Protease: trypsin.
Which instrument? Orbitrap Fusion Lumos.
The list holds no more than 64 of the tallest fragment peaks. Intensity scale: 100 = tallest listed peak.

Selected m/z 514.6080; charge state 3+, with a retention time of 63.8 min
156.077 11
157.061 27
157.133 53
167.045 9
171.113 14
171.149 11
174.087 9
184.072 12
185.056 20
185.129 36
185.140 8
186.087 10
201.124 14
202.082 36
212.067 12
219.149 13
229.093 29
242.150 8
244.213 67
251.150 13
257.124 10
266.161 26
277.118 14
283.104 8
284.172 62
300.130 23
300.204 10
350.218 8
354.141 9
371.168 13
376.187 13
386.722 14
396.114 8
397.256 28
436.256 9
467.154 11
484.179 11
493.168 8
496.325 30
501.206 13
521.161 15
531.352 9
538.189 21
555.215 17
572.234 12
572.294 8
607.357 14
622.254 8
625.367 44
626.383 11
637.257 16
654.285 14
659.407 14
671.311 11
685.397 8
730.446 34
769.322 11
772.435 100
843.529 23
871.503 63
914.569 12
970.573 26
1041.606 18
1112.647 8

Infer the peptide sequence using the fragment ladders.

The precursor appears at m/z 514.6080 with charge 3+; its neutral mass is 1540.802 Da.

The y-ion series, read from the C-terminus, with a start of 19.018 (water plus a proton):
y2 284.172: +265.154 = possibly H + K (order not shown)
y3 397.256: +113.084 = L/I
y4 496.325: +99.069 = V
y5 625.367: +129.042 = E
y6 772.435: +147.068 = F
y7 871.503: +99.068 = V
y8 970.573: +99.070 = V
y9 1041.606: +71.033 = A
y10 1112.647: +71.041 = A
Mass difference, last y ion to MH+: 429.16 = a gap, left open

From a start of one proton (1.007), the b ions read from the N-terminal end:
b2 202.082: +201.075 = possibly N + S (order not shown)
b 501.206: +299.124 = a gap, left open
b 671.311: +170.105 = possibly A + V, or G + L/I (order not shown)

Between the cleavages of b 202.082 and y 1112.647, by the precursor mass: 228.09 = possibly M + P, or N + N (order not shown)

These steps get as far as <gap 201.075><gap 228.09>AAVVFEVL<gap 265.154>, leaving the gaps open. Each L may be isoleucine.

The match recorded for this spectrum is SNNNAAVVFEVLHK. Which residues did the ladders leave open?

201.075 Da is SN, whose residues add up to 201.075.
228.09 Da is NN, whose residues add up to 228.086.
265.154 Da is HK, whose residues add up to 265.154.
The whole peptide comes to 1540.800 Da, against 1540.802 measured.

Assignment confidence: 99%
Peak assignments:
284.172  y2
397.256  y3
496.325  y4
625.367  y5
772.435  y6
386.722  y6 2+
871.503  y7
436.256  y7 2+
970.573  y8
1041.606  y9
1112.647  y10
202.082  b2
501.206  b5
671.311  b7
266.161  y2-H2O
607.357  y5-H2O
184.072  b2-H2O
185.056  b2-NH3
484.179  b5-NH3
555.215  b6-NH3
654.285  b7-NH3
174.087  a2
171.113  int(AV)
186.087  int(NA)
229.093  int(NN)
242.150  int(AAV)
251.150  int(LH)
257.124  int(NAA)
277.118  int(FE)
300.130  int(NNA)
350.218  int(VLH)
371.168  int(NNAA)
376.187  int(VFE)